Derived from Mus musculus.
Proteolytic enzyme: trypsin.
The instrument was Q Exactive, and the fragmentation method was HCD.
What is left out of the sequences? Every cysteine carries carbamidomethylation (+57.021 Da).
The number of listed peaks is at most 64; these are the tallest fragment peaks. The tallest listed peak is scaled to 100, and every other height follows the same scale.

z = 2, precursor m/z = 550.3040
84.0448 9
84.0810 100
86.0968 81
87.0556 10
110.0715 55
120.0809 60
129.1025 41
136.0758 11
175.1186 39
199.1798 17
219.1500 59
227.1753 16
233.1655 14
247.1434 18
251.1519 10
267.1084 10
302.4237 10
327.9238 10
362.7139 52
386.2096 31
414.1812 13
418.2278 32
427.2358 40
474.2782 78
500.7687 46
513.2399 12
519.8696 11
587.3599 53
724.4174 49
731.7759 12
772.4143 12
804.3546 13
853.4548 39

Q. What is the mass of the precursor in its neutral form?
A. 1098.593 Da, where the mass equals 2 times (m/z − 1.00728).

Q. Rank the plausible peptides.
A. VFEHIGK(+114.04)R
Confidence: 99%
Alternatives: none in contention

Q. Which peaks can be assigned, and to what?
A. 175.1186 (y1), 474.2782 (y3), 587.3599 (y4), 724.4174 (y5), 362.7139 (y5^2), 853.4548 (y6), 427.2358 (y6^2), 500.7687 (y7^2), 247.1434 (b2), 513.2399 (b4), 418.2278 (y6-H2O^2), 219.1500 (a2), 251.1519 (internal HI), 267.1084 (internal EH), 84.0448 (imm(E-H2O)), 86.0968 (imm(L/I)), 110.0715 (imm(H)), 120.0809 (imm(F))